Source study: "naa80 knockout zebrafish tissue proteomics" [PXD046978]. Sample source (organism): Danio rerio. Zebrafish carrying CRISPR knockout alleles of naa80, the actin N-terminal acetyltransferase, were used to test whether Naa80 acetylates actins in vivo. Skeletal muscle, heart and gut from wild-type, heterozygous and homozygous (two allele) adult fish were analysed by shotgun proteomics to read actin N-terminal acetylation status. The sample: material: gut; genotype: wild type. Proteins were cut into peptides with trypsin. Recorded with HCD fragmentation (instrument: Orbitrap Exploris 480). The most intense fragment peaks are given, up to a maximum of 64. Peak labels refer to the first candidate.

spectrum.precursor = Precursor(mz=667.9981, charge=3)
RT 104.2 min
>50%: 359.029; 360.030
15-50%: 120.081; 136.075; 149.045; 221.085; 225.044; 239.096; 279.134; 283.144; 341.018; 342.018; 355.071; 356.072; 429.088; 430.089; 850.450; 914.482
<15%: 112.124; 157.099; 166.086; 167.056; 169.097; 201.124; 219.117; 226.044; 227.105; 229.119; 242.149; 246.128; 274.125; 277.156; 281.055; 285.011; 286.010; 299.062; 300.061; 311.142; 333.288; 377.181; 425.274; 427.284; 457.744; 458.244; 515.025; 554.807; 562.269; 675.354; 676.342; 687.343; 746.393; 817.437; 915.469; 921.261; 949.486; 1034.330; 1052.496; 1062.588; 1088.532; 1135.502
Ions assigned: 562.269: y5 | 675.354: y6 | 746.393: y7 | 817.437: y8 | 914.482: y9 | 457.744: y9^2+ | 311.142: b2 | 283.144: a2 | 120.081: imm. F | 136.075: imm. Y | 458.244: y9^2+ isotope
Best match: YFATFGNLSSPAAIM[Oxidation]GNPK (90%)
Formula: C91H136N22O27S
Theoretical neutral mass: 2000.9666 Da
Intensity explained: 17%
Bonds covered: 6 of 18
Measured neutral mass: 2000.972 Da
Order taken from the database: Y1-F2, A3-S10, M15-K19